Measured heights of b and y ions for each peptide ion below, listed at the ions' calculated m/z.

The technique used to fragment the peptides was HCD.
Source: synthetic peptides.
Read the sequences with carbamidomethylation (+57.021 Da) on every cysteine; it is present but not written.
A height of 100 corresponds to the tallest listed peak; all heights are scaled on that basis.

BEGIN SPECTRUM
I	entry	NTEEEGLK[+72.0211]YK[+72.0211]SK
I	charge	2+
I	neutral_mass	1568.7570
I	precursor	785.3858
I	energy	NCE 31
147.113 <16> = y(1)
216.098 <100> = b(2)
234.145 <49> = y(2)
345.140 <18> = b(3)
434.261 <60> = y(3)
455.766 <1> = y(6)++
474.183 <13> = b(4)
484.277 <1> = y(7)++
548.798 <1> = y(8)++
597.324 <79> = y(4)
603.226 <7> = b(5)
660.247 <4> = b(6)
677.840 <1> = y(10)++
712.333 <1> = b(11)++
728.364 <1> = y(11)++
773.331 <3> = b(7)
797.440 <66> = y(5)
910.524 <19> = y(6)
967.546 <82> = y(7)
973.447 <1> = b(8)
1096.589 <46> = y(8)
1136.511 <1> = b(9)
1225.631 <47> = y(9)
1354.674 <26> = y(10)
1455.721 <1> = y(11)
END SPECTRUM

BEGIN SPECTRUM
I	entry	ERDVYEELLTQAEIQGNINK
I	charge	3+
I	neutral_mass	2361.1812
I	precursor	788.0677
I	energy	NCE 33
147.113 <9> = y(1)
261.156 <24> = y(2)
286.151 <2> = b(2)
337.185 <1> = y(6)++
374.240 <9> = y(3)
396.680 <2> = b(6)++
401.178 <3> = b(3)
461.201 <13> = b(7)++
488.283 <7> = y(4)
500.246 <6> = b(4)
517.743 <7> = b(8)++
545.304 <34> = y(5)
574.285 <3> = b(9)++
608.320 <1> = y(11)++
624.809 <10> = b(10)++
663.310 <10> = b(5)
673.363 <27> = y(6)
688.838 <1> = b(11)++
724.357 <9> = b(12)++
786.447 <28> = y(7)
792.352 <22> = b(6)
915.489 <35> = y(8)
921.395 <100> = b(7)
986.527 <42> = y(9)
1034.479 <87> = b(8)
1051.524 <1> = b(18)++
1114.585 <15> = y(10)
1147.563 <42> = b(9)
1215.633 <22> = y(11)
1248.611 <11> = b(10)
1328.717 <3> = y(12)
1376.669 <7> = b(11)
1447.706 <3> = b(12)
1576.749 <8> = b(13)
1689.833 <1> = b(14)
END SPECTRUM

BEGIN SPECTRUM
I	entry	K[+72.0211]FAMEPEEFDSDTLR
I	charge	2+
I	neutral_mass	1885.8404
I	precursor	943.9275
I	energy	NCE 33
175.119 <12> = y(1)
288.203 <3> = y(2)
348.192 <22> = b(2)
389.251 <13> = y(3)
419.229 <61> = b(3)
550.269 <5> = b(4)
591.310 <19> = y(5)
604.775 <3> = y(10)++
679.312 <3> = b(5)
706.337 <5> = y(6)
853.405 <7> = y(7)
982.448 <9> = y(8)
1111.490 <4> = y(9)
1208.543 <100> = y(10)
1337.586 <19> = y(11)
1468.626 <17> = y(12)
1539.663 <24> = y(13)
1686.732 <3> = y(14)
END SPECTRUM

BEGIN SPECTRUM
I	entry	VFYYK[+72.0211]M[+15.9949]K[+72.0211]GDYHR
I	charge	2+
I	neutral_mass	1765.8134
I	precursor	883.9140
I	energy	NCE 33
175.119 <100> = y(1)
247.144 <53> = b(2)
312.178 <17> = y(2)
410.207 <11> = b(3)
475.241 <63> = y(3)
590.268 <16> = y(4)
647.290 <22> = y(5)
847.406 <23> = y(6)
1120.538 <11> = b(7)
END SPECTRUM

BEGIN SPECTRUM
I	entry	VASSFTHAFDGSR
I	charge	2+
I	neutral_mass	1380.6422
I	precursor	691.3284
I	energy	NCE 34
171.113 <6> = b(2)
175.119 <100> = y(1)
258.145 <8> = b(3)
262.151 <24> = y(2)
319.172 <5> = y(3)
434.199 <9> = y(4)
581.268 <12> = y(5)
948.457 <37> = b(9)
END SPECTRUM

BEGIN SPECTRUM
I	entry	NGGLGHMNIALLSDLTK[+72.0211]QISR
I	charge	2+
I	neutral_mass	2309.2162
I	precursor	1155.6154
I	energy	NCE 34
172.072 <2> = b(2)
175.119 <23> = y(1)
262.151 <10> = y(2)
375.235 <8> = y(3)
503.294 <7> = y(4)
667.298 <5> = b(7)
703.410 <9> = y(5)
804.457 <10> = y(6)
917.541 <55> = y(7)
956.520 <5> = y(16)++
985.030 <3> = y(17)++
1032.568 <12> = y(8)
1098.594 <5> = y(20)++
1119.600 <51> = y(9)
1232.684 <55> = y(10)
1345.769 <47> = y(11)
1416.806 <100> = y(12)
1529.890 <29> = y(13)
1643.933 <47> = y(14)
1774.973 <31> = y(15)
1912.032 <3> = y(16)
1969.053 <3> = y(17)
END SPECTRUM

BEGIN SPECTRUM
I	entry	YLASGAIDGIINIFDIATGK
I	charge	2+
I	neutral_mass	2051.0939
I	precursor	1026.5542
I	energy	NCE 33
147.113 <15> = y(1)
204.134 <29> = y(2)
277.155 <100> = b(2)
305.182 <47> = y(3)
348.192 <35> = b(3)
376.219 <66> = y(4)
435.224 <5> = b(4)
489.303 <46> = y(5)
492.245 <18> = b(5)
563.282 <26> = b(6)
604.330 <40> = y(6)
676.366 <4> = b(7)
751.398 <64> = y(7)
791.393 <3> = b(8)
848.415 <9> = b(9)
864.483 <26> = y(8)
961.499 <10> = b(10)
978.525 <52> = y(9)
1074.583 <4> = b(11)
1091.609 <62> = y(10)
1188.626 <3> = b(12)
1204.694 <5> = y(11)
1261.715 <38> = y(12)
1376.742 <53> = y(13)
1489.826 <19> = y(14)
1560.863 <7> = y(15)
1617.885 <9> = y(16)
1704.917 <8> = y(17)
1775.954 <7> = y(18)
END SPECTRUM

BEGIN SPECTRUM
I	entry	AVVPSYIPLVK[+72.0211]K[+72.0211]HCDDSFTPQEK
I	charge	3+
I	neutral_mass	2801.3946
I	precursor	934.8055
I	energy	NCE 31
147.113 <30> = y(1)
171.113 <100> = b(2)
270.181 <29> = b(3)
276.155 <13> = y(2)
367.234 <3> = b(4)
404.214 <8> = y(3)
501.267 <40> = y(4)
602.314 <4> = y(5)
620.371 <6> = b(11)++
730.413 <4> = b(7)
836.415 <11> = y(7)
951.442 <2> = y(8)
984.001 <1> = b(16)++
1151.575 <11> = b(19)++
1175.075 <2> = y(18)++
1267.118 <5> = y(20)++
END SPECTRUM

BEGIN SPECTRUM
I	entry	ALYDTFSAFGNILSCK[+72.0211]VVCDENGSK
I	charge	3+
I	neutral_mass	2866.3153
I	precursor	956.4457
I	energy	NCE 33
147.113 <24> = y(1)
185.128 <59> = b(2)
234.145 <18> = y(2)
291.166 <56> = y(3)
348.192 <16> = b(3)
405.209 <79> = y(4)
463.219 <20> = b(4)
534.252 <76> = y(5)
564.266 <23> = b(5)
649.279 <100> = y(6)
711.335 <17> = b(6)
798.367 <15> = b(7)
869.404 <29> = b(8)
926.432 <29> = y(16)++
1016.472 <19> = b(9)
1035.485 <6> = y(18)++
1073.494 <7> = b(10)
1187.537 <27> = b(11)
1300.621 <54> = b(12)
1413.705 <8> = b(13)
1500.737 <25> = b(14)
1794.836 <4> = y(15)
END SPECTRUM

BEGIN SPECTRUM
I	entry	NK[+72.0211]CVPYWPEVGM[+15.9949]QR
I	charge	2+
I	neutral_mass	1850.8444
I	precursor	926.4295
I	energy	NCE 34
175.119 <18> = y(1)
303.178 <2> = y(2)
315.166 <100> = b(2)
507.234 <6> = y(4)
606.303 <3> = y(5)
832.398 <26> = y(7)
1018.477 <6> = y(8)
1278.594 <29> = y(10)
END SPECTRUM

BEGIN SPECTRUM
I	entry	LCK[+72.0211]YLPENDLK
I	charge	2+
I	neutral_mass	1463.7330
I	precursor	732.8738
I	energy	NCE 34
147.113 <13> = y(1)
260.197 <11> = y(2)
375.224 <4> = y(3)
489.267 <13> = y(4)
618.309 <4> = y(5)
715.362 <100> = y(6)
828.446 <34> = y(7)
991.509 <34> = y(8)
1191.626 <24> = y(9)
END SPECTRUM

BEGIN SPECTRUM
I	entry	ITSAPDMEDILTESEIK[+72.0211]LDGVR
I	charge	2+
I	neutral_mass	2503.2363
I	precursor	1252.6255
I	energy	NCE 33
175.119 <26> = y(1)
215.139 <19> = b(2)
302.171 <6> = b(3)
331.209 <96> = y(3)
446.236 <23> = y(4)
559.320 <26> = y(5)
759.436 <31> = y(6)
872.520 <17> = y(7)
1001.563 <16> = y(8)
1088.595 <55> = y(9)
1217.637 <39> = y(10)
1318.685 <100> = y(11)
1431.769 <97> = y(12)
1544.853 <26> = y(13)
1659.880 <36> = y(14)
1788.923 <13> = y(15)
1919.963 <6> = y(16)
END SPECTRUM

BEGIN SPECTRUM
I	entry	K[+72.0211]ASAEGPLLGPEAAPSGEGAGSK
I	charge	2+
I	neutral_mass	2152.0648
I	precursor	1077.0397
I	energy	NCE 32
147.113 <5> = y(1)
234.145 <1> = y(2)
272.160 <13> = b(2)
291.166 <10> = y(3)
359.193 <15> = b(3)
362.203 <2> = y(4)
419.225 <7> = y(5)
430.230 <5> = b(4)
559.272 <7> = b(5)
579.275 <4> = y(13)++
605.289 <7> = y(7)
616.294 <3> = b(6)
713.346 <3> = b(7)
769.396 <4> = y(17)++
789.374 <58> = y(9)
797.907 <1> = y(18)++
826.430 <6> = b(8)
860.411 <6> = y(10)
862.429 <6> = y(19)++
931.448 <11> = y(11)
931.960 <3> = b(20)++
939.515 <18> = b(9)
941.463 <2> = y(21)++
996.536 <13> = b(10)
1157.543 <39> = y(13)
1214.565 <100> = y(14)
1222.631 <2> = b(12)
1293.668 <1> = b(13)
1327.649 <13> = y(15)
1440.733 <2> = y(16)
1537.786 <13> = y(17)
1594.807 <20> = y(18)
1723.850 <2> = y(19)
1881.919 <1> = y(21)
1952.956 <1> = y(22)
END SPECTRUM